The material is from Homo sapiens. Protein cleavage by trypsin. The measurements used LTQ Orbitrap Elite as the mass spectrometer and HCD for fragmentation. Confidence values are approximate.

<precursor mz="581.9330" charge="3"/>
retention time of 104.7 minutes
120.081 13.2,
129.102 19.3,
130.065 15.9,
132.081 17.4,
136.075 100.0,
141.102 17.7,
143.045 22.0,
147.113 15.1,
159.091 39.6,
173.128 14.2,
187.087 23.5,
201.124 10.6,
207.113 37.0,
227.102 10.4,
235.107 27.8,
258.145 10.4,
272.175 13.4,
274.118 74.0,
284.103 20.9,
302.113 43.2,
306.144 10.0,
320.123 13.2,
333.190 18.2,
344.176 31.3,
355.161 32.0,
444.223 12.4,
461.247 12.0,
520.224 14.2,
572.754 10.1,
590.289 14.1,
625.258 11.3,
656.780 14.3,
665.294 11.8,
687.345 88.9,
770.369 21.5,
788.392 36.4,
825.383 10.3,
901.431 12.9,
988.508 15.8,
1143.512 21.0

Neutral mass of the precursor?
A neutral mass of 1742.777 Da follows from (m/z − 1.00728) × 3.

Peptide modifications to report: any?
No modification to report.

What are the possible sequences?
DWIWNQMHIDEEK - almost certain

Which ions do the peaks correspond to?
274.118 → a2
302.113 → b2
159.091 → imm W
770.369 → y6
1143.512 → y9
284.103 → b2-H2O
129.102 → y1-H2O
147.113 → y1
656.780 → y10-NH3^2
520.224 → y4
665.294 → y10^2
258.145 → y2-H2O
Apparently also in the isolation window: YAASSYLSLTPEQWK (3+, m/z 581.96): b2 235.107, b3 306.144, y2 333.190, y3 461.247, y4 590.289, y5 687.345, y6 788.392, y8 988.508